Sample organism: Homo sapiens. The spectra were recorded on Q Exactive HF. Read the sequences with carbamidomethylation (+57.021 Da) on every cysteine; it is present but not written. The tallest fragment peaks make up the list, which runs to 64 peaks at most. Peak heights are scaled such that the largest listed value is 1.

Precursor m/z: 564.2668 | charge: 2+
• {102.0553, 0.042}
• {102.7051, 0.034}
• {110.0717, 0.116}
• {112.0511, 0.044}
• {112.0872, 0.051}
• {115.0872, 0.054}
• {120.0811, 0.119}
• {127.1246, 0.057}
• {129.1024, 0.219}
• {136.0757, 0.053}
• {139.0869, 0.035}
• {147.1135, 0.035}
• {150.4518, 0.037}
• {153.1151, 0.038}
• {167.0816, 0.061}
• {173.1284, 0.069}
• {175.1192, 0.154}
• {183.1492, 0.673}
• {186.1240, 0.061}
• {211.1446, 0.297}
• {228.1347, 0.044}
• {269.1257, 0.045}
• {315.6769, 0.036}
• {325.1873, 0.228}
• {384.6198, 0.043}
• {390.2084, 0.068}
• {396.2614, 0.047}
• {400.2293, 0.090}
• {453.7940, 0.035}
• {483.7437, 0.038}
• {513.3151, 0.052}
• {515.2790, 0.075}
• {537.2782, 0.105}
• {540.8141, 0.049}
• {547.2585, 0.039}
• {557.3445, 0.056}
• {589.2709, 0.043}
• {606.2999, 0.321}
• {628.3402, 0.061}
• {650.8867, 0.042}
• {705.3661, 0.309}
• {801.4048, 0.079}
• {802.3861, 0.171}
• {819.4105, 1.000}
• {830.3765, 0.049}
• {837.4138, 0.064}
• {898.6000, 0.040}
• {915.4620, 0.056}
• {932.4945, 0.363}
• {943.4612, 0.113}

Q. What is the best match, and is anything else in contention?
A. PLNVS[+79.9663]FTNR (prob. 99%)

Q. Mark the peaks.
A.
m/z 112.0872: imm(R-NH3)
m/z 120.0811: imm(F)
m/z 175.1192: y1
m/z 183.1492: a2
m/z 211.1446: b2
m/z 228.1347: internal LN
m/z 325.1873: b3
m/z 390.2084: y3
m/z 515.2790: p-H3PO4²⁺
m/z 537.2782: y4
m/z 606.2999: y5-H3PO4
m/z 705.3661: y6-H3PO4
m/z 819.4105: y7-H3PO4
m/z 932.4945: y8-H3PO4

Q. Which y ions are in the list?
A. y1, y3 and y4.